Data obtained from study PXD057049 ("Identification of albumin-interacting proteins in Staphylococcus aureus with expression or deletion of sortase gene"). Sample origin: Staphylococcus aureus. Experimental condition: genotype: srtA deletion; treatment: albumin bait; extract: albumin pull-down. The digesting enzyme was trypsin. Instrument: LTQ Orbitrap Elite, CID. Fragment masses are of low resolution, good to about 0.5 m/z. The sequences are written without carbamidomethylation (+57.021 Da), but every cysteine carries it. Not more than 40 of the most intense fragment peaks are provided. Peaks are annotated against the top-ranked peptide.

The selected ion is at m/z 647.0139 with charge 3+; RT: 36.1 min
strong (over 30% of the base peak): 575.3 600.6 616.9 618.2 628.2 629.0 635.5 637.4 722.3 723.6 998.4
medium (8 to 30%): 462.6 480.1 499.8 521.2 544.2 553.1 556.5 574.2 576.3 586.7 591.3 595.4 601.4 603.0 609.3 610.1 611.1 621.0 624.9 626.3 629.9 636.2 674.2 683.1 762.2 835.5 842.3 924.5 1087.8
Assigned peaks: 575.3 [y6]; 722.3 [y7]; 835.5 [y8]; 998.4 [y9]; 499.8 [y9++]; 556.5 [y10++]; 842.3 [y15++]; 553.1 [b9++]; 609.3 [b10++]; 683.1 [b11++]; 762.2 [b13++]; 480.1 [b4-H2O]; 576.3 [y6 M+1]
Best match: QQQIDKSIYLFGTVNGK
Confidence: highly likely, 90%
Chemical formula: C87H139N23O27; Monoisotopic mass: 1938.0211 Da; Intensity explained: 33%; Bonds covered: 7 of 16; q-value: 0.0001; Precursor neutral mass: 1938.020 Da; Order taken from the database: Q3-S7, G12-T13, V14-K17